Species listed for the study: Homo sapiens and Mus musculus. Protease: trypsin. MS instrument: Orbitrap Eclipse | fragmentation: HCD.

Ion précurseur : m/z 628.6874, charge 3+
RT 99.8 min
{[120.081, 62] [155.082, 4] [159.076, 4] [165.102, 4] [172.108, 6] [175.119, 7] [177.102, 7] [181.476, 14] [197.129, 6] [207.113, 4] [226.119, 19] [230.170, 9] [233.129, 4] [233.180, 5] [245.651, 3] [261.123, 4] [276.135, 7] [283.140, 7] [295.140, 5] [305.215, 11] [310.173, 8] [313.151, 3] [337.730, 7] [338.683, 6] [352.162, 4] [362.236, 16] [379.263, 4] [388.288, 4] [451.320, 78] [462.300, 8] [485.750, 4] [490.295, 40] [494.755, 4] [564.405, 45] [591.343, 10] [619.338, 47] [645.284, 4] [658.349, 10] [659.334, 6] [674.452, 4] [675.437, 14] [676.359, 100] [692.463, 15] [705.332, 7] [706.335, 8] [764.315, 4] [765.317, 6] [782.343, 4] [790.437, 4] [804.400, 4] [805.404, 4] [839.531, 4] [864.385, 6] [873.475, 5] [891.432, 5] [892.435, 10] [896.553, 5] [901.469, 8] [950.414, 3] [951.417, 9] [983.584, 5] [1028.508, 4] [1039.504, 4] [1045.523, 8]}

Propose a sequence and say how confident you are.
(+304.21)-GQEGPQSGFQLK(+304.21)
Conf.: 99%

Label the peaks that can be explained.
120.081 (imm F), 155.082 (internal-GP), 226.119 (internal-PQ), 276.135 (internal-FQ), 283.140 (internal-GPQ), 295.140 (internal-PQS-H2O), 305.215 (whole tag), 313.151 (internal-PQS), 362.236 (b1), 451.320 (y1), 462.300 (a2), 490.295 (b2), 564.405 (y2), 591.343 (a3), 619.338 (b3), 658.349 (b4-H2O), 659.334 (b4-NH3), 674.452 (y3-H2O), 675.437 (y3-NH3), 676.359 (b4), 692.463 (y3), 839.531 (y4), 873.475 (a6), 896.553 (y5), 901.469 (b6), 983.584 (y6), 1045.523 (b8)

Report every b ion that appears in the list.
b1, b2, b3, b4, b6 and b8.

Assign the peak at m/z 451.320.
m/z 451.320 is labelled y1, which refers to the last residue (K), charge 1+.

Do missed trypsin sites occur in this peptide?
None were missed.

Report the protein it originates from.
480-kDa ankyrinG (Ank3, W6PPR4, Mus musculus), residues 2691 to 2702.